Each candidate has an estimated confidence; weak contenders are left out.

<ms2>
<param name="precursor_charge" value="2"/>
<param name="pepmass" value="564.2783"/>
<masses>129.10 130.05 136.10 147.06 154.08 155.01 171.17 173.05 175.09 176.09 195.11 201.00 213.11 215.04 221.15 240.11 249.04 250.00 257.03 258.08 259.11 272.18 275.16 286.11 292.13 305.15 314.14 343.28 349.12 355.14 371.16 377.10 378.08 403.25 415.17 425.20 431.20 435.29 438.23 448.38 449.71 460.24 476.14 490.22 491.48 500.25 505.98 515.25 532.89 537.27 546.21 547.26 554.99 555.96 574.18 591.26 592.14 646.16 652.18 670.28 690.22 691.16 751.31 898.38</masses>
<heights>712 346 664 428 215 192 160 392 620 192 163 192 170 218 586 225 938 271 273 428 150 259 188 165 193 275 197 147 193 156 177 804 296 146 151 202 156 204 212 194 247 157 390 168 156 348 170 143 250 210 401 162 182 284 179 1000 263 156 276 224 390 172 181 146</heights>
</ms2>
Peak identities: 129.10 -> y1-H2O, 136.10 -> Y immonium, 147.06 -> y1, 221.15 -> a2, 249.04 -> b2, 258.08 -> y2-NH3, 275.16 -> y2, 349.12 -> a3, 377.10 -> b3, 378.08 -> b3+i, 438.23 -> y3, 476.14 -> b4, 537.27 -> y4, 574.18 -> b5-NH3, 591.26 -> b5, 592.14 -> b5+i, 652.18 -> y5, 690.22 -> b6, 691.16 -> b6+i, 751.31 -> y6
Assignment: [Gln->pyro-Glu]-QHQVDVYQK (0.99)
Chemical formula: C50H74N14O16 | Calculated monoisotopic mass: 1126.5407 Da | Precursor error: +1.2 ppm | Matched intensity: 47% | Bond coverage: 7 of 8 | Organism: Rattus norvegicus | Measured neutral mass: 1126.542 Da

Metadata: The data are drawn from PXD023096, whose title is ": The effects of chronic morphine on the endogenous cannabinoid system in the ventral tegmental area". The biological material was derived from Rattus norvegicus. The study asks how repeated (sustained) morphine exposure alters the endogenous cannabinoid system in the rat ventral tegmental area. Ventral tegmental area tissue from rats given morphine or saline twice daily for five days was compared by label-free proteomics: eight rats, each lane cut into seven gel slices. Experimental condition: strain: Sprague Dawley; material: ventral tegmental area tissue; extract: RIPA lysate, SDS-PAGE in-gel trypsin digest. Data acquired on Orbitrap Fusion Lumos. Fragment m/z values are accurate only to about 0.5.